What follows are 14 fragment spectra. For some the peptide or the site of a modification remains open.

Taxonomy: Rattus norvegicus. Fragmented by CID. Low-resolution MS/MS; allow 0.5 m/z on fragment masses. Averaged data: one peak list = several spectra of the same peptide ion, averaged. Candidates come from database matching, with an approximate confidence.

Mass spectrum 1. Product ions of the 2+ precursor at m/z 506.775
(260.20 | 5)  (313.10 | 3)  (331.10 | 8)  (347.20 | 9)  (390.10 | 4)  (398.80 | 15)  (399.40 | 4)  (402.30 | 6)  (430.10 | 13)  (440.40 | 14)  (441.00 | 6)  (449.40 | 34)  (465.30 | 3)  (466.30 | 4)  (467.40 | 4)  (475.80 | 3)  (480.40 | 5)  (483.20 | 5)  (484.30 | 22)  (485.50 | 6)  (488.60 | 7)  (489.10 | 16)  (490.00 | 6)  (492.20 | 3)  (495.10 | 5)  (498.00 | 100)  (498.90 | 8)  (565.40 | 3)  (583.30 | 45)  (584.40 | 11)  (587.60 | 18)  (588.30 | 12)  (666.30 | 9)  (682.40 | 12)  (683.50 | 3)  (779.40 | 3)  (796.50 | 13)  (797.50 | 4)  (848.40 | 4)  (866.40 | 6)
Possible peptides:
1. DTNVVHTVK, probability 99%
PTMs: none; Elemental formula: C43H73N13O15; Cleavages seen: 7 of 8; From protein: Alpha-2-HS-glycoprotein (Ahsg, P24090)
Fragment ions: b3-H2O 313.10, b3 331.10, y3 347.20, y7(2+) 398.80, b4 430.10, y8-H2O(2+) 440.40, y8(2+) 449.40, y4-H2O 466.30, y4 484.30, p-H2O(2+) 498.00, y5-H2O 565.40, y5 583.30, y5 13C 584.40, b6 666.30, y6 682.40, y6 13C 683.50, y7-NH3 779.40, y7 796.50, y7 13C 797.50, b8-H2O 848.40, b8 866.40

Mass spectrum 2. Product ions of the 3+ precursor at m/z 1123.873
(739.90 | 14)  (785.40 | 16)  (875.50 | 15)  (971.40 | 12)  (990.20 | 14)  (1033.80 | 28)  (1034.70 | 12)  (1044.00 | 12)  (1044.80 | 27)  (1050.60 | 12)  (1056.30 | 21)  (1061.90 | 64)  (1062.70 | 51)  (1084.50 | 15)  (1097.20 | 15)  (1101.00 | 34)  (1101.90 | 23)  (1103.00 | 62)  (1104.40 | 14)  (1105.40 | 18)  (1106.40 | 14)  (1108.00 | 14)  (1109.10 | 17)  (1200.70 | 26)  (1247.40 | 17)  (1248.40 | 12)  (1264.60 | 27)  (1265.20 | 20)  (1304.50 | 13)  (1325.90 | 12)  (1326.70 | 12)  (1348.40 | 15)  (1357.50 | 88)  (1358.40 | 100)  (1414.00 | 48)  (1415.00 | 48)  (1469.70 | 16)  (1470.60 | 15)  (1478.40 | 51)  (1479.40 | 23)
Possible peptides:
1. FGPIQIWELYGSTEGNVGLM(ox)NYVGHC(cam)GAVGK, probability 90%
PTMs: oxidation on M20 and carbamidomethylation on C26; Elemental formula: C151H225N39O45S2; Cleavages seen: 11 of 30; From protein: Long-chain fatty acid transport protein 5 (Slc27a5, Q9ES38)
Fragment ions: y14(2+) 739.90, y8 785.40, b8 971.40, y19(2+) 990.20, y20(2+) 1033.80, y21(2+) 1061.90, b9 1084.50, b20(2+) 1105.40, b10 1247.40, b10 13C 1248.40, y24(2+) 1264.60, b11 1304.50, y25(2+) 1357.50, y26(2+) 1414.00, y14 or y27(2+) 1478.40

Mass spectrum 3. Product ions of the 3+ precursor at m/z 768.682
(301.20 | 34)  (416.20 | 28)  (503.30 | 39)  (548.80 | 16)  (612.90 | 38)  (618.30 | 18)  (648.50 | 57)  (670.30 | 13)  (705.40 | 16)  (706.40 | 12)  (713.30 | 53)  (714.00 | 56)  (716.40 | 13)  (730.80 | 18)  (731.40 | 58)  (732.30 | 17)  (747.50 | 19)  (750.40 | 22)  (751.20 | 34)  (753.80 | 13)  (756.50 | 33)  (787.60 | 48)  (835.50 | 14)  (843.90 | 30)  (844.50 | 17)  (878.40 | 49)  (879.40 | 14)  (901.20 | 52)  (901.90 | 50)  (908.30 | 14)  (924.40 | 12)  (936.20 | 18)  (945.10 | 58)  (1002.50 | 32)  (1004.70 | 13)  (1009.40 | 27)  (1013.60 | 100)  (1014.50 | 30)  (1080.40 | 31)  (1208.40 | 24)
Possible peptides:
1. DYPLELFMAQC(cam)YGNVSDPGK, probability 99%
PTMs: carbamidomethylation on C11; Elemental formula: C102H150N24O33S2; Cleavages seen: 12 of 19; From protein: 2-oxoisovalerate dehydrogenase subunit alpha, mitochondrial (Bckdha, P11960)
Fragment ions: y3 301.20, y4 416.20, y5 503.30, y10(2+) 548.80, y11(2+) 612.90, b5 618.30, y12(2+) 648.50, y13(2+) 714.00, y7 716.40, b6 731.40, b6 13C 732.30, y14(2+) 787.60, y15(2+) 843.90, b7 878.40, b7 13C 879.40, b15(2+) 901.20, y16(2+) 908.30, y9 or b16-H2O(2+) 936.20, b16(2+) 945.10, b17(2+) 1002.50, y18-H2O(2+) 1004.70, b8 1009.40, y18(2+) 1013.60, b9 1080.40, b10 1208.40

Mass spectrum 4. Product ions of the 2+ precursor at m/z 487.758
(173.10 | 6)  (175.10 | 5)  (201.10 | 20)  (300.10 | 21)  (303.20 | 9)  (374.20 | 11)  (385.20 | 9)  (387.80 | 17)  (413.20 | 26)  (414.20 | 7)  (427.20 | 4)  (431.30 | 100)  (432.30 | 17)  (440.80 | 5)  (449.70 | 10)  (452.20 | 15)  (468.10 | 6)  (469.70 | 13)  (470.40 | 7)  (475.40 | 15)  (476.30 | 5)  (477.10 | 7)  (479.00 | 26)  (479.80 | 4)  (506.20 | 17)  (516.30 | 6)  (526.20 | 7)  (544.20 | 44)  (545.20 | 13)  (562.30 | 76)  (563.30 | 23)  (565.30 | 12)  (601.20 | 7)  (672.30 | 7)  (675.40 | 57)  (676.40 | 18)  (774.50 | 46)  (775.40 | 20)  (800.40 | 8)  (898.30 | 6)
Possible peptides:
1. AEVLMGAQR, probability 99%
PTMs: none; Elemental formula: C40H71N13O13S; Cleavages seen: 8 of 8; From protein: Laminin subunit beta-2 (Lamb2, P15800)
Fragment ions: a2 173.10, y1 175.10, b2 201.10, b3 300.10, y2 303.20, y3 374.20, y7(2+) 387.80, b4 413.20, y4 431.30, y4 13C 432.30, y8(2+) 452.20, p-H2O(2+) 479.00, a5 516.30, b5-H2O 526.20, b5 544.20, b5 13C 545.20, y5 562.30, y5 13C 563.30, b6 601.20, b7 672.30, y6 675.40, y6 13C 676.40, y7 774.50, y7 13C 775.40, b8 800.40

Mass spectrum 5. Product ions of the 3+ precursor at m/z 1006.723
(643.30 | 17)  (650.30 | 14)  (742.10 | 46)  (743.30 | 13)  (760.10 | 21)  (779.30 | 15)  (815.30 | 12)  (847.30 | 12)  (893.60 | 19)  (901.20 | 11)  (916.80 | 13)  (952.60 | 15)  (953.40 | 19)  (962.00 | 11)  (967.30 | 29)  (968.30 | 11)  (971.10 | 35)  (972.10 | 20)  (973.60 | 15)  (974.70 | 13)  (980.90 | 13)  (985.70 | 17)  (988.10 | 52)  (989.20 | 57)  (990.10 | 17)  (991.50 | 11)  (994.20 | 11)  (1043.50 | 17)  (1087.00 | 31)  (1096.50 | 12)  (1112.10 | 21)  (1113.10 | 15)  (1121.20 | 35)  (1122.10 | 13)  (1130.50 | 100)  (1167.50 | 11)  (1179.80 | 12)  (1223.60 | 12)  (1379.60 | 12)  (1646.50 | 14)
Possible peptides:
1. C(pyrocam)DEWSVSSNGQIEC(cam)ESAESTEDC(cam)IDK, probability 90%
PTMs: cyclised carbamidomethylation on C1, carbamidomethylation on C14 and carbamidomethylation on C23; Cleavages seen: 10 of 25; From protein: Serotransferrin (Tf, P12346)
Fragment ions: y5 650.30, b6-H2O 742.10, b6 760.10, y6 779.30, b7 847.30, y15(2+) 893.60, b17(2+) 962.00, y8 967.30, y8 13C 968.30, y17(2+) 985.70, y9 1096.50, y10 1167.50, y21(2+) 1179.80

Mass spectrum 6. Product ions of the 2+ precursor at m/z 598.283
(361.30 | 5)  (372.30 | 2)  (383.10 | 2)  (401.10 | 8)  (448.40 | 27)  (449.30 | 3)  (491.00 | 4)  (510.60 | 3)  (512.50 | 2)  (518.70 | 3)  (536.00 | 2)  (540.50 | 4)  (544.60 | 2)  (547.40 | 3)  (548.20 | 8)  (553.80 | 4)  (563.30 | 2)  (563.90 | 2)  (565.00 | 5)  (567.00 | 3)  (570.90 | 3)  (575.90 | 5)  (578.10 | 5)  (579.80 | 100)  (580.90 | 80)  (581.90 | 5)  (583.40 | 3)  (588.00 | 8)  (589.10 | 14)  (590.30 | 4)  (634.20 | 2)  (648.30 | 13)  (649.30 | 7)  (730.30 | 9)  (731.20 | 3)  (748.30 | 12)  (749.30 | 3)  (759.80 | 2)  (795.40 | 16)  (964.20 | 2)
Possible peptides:
1. GDEVFTVSEGR, probability 99%
PTMs: none; Elemental formula: C50H78N14O20; Cleavages seen: 5 of 10
Fragment ions: y3 361.30, b4-H2O 383.10, b4 401.10, y4 448.40, y4 13C 449.30, y5 547.40, b5 548.20, p-H2O(2+) 589.10, y6 648.30, b7-H2O 730.30, b7-H2O 13C 731.20, b7 748.30, b7 13C 749.30, y7 795.40

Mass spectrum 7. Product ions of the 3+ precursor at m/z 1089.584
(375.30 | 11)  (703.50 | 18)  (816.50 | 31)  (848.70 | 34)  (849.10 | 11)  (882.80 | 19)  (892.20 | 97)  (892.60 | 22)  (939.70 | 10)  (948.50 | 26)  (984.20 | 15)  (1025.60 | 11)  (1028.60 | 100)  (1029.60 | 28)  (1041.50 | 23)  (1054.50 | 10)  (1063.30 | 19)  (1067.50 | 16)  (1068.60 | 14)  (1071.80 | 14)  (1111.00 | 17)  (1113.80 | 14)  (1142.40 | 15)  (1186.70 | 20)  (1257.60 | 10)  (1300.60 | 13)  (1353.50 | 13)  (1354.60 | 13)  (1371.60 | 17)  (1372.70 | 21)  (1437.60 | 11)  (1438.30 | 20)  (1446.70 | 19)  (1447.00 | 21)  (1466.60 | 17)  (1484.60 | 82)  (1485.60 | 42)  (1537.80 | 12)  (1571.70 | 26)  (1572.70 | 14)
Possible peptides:
1. ELTLENLEVTGTALSPLLDATGPDLNTLSLR, probability 90%
PTMs: none; Elemental formula: C142H240N36O51; Cleavages seen: 13 of 30; From protein: Monocyte differentiation antigen CD14 (Cd14, Q63691)
Fragment ions: y3 375.30, y6 703.50, y7 816.50, y16(2+) 848.70, y17(2+) 892.20, y18(2+) or b18(2+) 948.50, y19(2+) 984.20, y20-H2O(2+) 1025.60, y9 1028.60, y9 13C 1029.60, b9 1041.50, y21(2+) 1063.30, y10-H2O 1067.50, b22-H2O(2+) 1111.00, y22(2+) 1113.80, b10 1142.40, y11 1186.70, y12 1257.60, b12 1300.60, b13-H2O 1353.50, b13-H2O 13C 1354.60, b13 1371.60, y13 1372.70, b28(2+) 1447.00, b14-H2O 1466.60, b14 1484.60, b30-H2O(2+) 1537.80, b15 1571.70, b15 13C 1572.70

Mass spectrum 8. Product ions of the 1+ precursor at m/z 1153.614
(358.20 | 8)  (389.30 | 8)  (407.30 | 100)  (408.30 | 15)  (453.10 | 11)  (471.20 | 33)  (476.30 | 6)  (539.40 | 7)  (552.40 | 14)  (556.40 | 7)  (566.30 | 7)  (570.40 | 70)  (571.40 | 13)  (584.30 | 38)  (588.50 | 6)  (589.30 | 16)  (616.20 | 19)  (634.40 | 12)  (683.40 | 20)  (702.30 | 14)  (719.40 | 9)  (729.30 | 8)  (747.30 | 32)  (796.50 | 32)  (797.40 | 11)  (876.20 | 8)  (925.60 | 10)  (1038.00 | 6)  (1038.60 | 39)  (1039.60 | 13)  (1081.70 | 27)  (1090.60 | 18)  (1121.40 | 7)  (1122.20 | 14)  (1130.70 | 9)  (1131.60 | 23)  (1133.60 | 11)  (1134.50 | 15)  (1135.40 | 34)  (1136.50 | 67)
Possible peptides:
1. DIELLYPYK, probability 99%
PTMs: none; Elemental formula: C56H84N10O16; Cleavages seen: 6 of 8; From protein: Epoxide hydrolase 1 (Ephx1, P07687)
Fragment ions: b3 358.20, y3-H2O 389.30, y3 407.30, y3 13C 408.30, b4-H2O 453.10, b4 471.20, a5 556.40, b5-H2O 566.30, y4 570.40, y4 13C 571.40, b5 584.30, y5 683.40, a6 719.40, b6-H2O 729.30, b6 747.30, y6 796.50, y6 13C 797.40, y7 925.60, y8 1038.60, y8 13C 1039.60

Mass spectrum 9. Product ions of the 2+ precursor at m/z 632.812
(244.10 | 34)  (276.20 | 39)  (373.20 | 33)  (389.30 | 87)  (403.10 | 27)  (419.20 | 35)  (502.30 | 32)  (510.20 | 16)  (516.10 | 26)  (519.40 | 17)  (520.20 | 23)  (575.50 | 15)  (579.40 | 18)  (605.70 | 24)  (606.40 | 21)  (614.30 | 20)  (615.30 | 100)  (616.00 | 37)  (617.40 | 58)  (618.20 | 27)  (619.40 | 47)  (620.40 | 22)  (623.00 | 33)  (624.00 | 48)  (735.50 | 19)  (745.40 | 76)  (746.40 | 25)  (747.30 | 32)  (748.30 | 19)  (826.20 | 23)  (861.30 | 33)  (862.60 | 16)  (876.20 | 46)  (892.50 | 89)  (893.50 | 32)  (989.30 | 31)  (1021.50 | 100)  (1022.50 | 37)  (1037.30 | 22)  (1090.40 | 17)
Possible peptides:
1. DQEFQDILTR, probability 99%
PTMs: none; Elemental formula: C54H85N15O20; Cleavages seen: 9 of 9; From protein: Cytochrome P450 4A12 (Cyp4a12, P24464)
Fragment ions: b2 244.10, y2 276.20, b3 or y6(2+) 373.20, y3 389.30, y4 502.30, b4 520.20, y9(2+) 575.50, y5 617.40, p-H2O(2+) 624.00, y6 745.40, y6 13C 746.40, y7 892.50, y7 13C 893.50, y8 1021.50, y8 13C 1022.50, b9 1090.40

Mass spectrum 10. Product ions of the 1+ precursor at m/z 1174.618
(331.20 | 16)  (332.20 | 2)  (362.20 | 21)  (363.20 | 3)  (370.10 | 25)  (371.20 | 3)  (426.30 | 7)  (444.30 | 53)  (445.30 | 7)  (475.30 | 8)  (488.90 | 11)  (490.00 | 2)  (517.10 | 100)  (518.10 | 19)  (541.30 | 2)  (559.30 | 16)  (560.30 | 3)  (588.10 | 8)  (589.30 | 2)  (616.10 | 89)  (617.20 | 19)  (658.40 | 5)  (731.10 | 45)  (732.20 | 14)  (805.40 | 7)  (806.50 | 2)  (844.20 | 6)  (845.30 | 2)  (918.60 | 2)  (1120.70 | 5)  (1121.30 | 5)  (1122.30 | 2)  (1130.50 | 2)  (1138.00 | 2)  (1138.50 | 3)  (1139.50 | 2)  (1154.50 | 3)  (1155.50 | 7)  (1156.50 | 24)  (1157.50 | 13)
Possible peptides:
1. C(pyrocam)LLFVDIPSK, probability 99%
PTMs: cyclised carbamidomethylation on C1; Cleavages seen: 5 of 9; From protein: Regucalcin (Rgn, Q03336)
Fragment ions: y3 331.20, b3 370.10, b3 13C 371.20, y4 444.30, y4 13C 445.30, b4 517.10, b4 13C 518.10, y5 559.30, y5 13C 560.30, a5 588.10, b5 616.10, b5 13C 617.20, y6 658.40, b6 731.10, b6 13C 732.20, y7 805.40, y7 13C 806.50, p-H2O 1156.50

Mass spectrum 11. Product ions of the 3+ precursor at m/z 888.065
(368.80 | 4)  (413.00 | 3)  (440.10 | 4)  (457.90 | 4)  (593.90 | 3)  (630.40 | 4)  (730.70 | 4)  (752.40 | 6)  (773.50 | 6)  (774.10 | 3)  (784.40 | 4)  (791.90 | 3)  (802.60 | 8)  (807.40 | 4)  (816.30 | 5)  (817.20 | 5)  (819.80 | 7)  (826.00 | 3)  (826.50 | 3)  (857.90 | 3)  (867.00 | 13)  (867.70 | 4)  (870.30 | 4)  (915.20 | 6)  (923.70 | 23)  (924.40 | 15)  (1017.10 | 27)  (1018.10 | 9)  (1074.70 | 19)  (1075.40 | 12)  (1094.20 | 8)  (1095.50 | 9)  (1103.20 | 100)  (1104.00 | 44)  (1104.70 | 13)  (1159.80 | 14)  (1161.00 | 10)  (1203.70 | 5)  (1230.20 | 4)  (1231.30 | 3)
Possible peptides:
1. ADASLGDWNTESC(cam)QTLETQAAHTR, probability 90%
PTMs: carbamidomethylation on C13; Elemental formula: C108H168N34O43S; Cleavages seen: 8 of 23
Fragment ions: b7 630.40, y20(3+) 773.50, y7 784.40, y21(3+) 802.60, y14-H2O(2+) 807.40, y15-H2O(2+) 857.90, y15(2+) 867.00, y16(2+) 923.70, y17(2+) 1017.10, y18(2+) 1074.70, y19-H2O(2+) 1094.20, y19(2+) 1103.20, y20(2+) 1159.80

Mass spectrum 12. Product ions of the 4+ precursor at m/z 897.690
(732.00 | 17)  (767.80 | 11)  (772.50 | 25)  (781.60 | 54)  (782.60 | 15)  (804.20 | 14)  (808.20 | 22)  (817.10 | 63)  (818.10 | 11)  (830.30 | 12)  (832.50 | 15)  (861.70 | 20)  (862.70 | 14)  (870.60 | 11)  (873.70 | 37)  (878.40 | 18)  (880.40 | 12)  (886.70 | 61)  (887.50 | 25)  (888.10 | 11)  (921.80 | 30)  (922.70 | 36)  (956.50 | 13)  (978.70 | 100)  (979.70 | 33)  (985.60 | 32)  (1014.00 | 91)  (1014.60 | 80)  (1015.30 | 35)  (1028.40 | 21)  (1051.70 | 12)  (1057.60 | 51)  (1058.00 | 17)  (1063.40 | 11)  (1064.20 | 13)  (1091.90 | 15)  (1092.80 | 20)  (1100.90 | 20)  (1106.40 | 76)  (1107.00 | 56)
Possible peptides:
1. DGVFSESSFHSPQGVAIADNVIYVADTENHLIR, probability 90%
PTMs: none; Elemental formula: C158H239N43O53; Cleavages seen: 5 of 32
Fragment ions: b14(2+) 732.00, y6 or b15(2+) 781.60, b16(2+) 817.10, b17(2+) 873.70, b9 or y26(3+) 956.50, y17(2+) 978.70, y18(2+) 1014.00, y30(3+) 1106.40

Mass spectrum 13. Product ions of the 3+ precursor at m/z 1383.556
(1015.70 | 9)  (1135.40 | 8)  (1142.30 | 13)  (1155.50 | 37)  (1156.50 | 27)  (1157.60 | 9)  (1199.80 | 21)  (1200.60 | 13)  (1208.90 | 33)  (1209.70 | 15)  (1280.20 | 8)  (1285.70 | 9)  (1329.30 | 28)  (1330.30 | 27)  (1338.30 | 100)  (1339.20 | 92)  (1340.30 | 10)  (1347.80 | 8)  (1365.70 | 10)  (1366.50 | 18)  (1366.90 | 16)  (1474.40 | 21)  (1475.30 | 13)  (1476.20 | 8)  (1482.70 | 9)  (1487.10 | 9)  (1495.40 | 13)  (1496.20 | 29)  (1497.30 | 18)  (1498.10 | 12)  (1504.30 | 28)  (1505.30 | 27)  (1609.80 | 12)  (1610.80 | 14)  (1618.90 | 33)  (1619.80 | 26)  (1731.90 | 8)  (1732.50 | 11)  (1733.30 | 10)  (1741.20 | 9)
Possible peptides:
1. FFVC(cam)DEDNDC(cam)GDGSDEQEHLC(cam)HTPEPTC(cam)PLHQFR, probability 60%
Fragment ions: b9 1142.30, y9 1155.50, y9 13C 1156.50, y19(2+) 1208.90, y32(3+) 1285.70, y22(2+) 1338.30, b12 1474.40, b12 13C 1475.30, y12 1482.70, y25(2+) 1504.30, y27(2+) 1618.90

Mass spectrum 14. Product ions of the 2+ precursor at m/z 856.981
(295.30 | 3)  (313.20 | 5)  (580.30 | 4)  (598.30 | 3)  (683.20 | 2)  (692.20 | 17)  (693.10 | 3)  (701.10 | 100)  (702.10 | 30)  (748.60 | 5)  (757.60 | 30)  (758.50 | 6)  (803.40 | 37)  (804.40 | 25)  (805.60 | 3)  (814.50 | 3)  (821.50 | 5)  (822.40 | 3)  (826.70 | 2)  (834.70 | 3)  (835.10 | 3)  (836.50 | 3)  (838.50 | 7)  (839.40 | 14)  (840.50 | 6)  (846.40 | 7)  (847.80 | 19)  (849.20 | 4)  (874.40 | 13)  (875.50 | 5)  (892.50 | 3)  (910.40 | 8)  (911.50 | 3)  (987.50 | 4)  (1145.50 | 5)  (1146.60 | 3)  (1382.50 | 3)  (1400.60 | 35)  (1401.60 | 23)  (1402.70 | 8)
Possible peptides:
1. AKIPGTGTLAPAASVSGSK, probability 90%
PTMs: none; Elemental formula: C74H129N21O25; Cleavages seen: 6 of 18; From protein: Reticulon-2 (Rtn2, Q6WN19)
Fragment ions: b3 313.20, y16-H2O(2+) or y16-NH3(2+) 692.20, y16(2+) 701.10, y17(2+) 757.60, y9 803.40, y9 13C 804.40, b9 839.40, b9 13C 840.50, p-H2O(2+) 847.80, y10 874.40, y10 13C 875.50, b10-H2O 892.50, b10 910.40, b10 13C 911.50, y11 987.50, y13 1145.50, y13 13C 1146.60, y16 1400.60, y16 13C 1401.60